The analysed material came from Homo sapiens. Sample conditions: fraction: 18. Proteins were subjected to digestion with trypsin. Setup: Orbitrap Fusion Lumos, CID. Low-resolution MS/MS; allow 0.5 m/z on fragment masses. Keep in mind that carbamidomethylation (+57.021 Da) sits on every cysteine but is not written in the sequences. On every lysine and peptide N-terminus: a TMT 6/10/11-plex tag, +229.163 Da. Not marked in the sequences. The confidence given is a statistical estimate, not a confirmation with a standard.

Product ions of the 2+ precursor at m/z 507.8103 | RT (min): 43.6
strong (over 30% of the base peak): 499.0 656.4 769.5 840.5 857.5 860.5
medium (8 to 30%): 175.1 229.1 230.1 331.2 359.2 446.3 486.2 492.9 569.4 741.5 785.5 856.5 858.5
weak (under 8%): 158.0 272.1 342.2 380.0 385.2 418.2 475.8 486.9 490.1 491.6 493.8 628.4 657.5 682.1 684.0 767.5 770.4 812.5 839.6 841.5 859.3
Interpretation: ESPLLAR (prob. 98%)
PTMs: only the fixed ones
Calculated mass: 1013.6072 Da
Mass error: -1.2 ppm
Bonds covered: 4 of 6
Observed mass: 1013.606 Da
Peak identities: y1 = 175.1; y5 = 569.4; y6 = 656.4; b2 = 446.3; b5 = 769.5; b6 = 840.5; y1-NH3 = 158.0; y2-NH3 = 229.1; y3-NH3 = 342.2; a1 = 331.2; a2 = 418.2; a4 = 628.4; a5 = 741.5; a6 = 812.5; y3 or b1 = 359.2; precursor-H2O^2 = 499.0; y6+i = 657.5; b5+i = 770.4; b6+i = 841.5